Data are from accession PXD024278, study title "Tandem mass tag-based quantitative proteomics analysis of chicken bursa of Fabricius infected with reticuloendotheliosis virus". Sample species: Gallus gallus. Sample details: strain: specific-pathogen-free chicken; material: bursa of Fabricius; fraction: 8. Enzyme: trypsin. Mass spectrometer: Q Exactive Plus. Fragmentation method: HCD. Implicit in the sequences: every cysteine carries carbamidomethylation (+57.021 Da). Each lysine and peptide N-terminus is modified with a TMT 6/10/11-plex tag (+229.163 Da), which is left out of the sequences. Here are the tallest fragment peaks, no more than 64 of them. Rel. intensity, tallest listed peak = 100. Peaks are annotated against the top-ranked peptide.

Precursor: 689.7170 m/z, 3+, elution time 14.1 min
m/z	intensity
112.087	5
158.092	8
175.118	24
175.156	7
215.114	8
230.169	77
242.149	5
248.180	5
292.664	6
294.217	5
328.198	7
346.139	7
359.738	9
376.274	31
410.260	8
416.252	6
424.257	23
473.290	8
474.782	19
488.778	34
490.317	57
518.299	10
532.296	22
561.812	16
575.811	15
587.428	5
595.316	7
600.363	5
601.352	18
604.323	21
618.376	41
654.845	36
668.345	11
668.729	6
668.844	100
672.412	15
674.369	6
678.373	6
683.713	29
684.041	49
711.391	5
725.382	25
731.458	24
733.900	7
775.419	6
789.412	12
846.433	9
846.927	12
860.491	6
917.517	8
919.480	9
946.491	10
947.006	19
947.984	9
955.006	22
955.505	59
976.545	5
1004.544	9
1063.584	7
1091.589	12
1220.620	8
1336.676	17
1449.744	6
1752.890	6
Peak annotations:
376.274	y1
490.317	y2
618.376	y3
731.458	y4
860.491	y5
917.517	y6
1004.544	y7
1091.589	y8
1220.620	y9
587.428	b1
294.217	b1 2+
359.738	b2 2+
424.257	b3 2+
976.545	b4
488.778	b4 2+
1063.584	b5
532.296	b5 2+
575.811	b6 2+
604.323	b7 2+
1336.676	b8
668.844	b8 2+
1449.744	b9
725.382	b9 2+
789.412	b10 2+
846.433	b11 2+
473.290	y2-NH3
600.363	y3-H2O
601.352	y3-NH3
595.316	b7-H2O 2+
683.713	prec-H2O 3+
684.041	prec-NH3 3+
242.149	int(LQ)
230.169	whole tag
846.927	b11 2+ M+1
Top hit: KMEESSGELQNK (firm, 99%)
PTMs: only the fixed ones
Elemental formula: C79[13C]12H154N19[15N]3O29S
Error: +0.3 ppm
Share of listed intensity explained: 66%
Observed mass: 2066.129 Da
Residues whose order the peaks leave open: none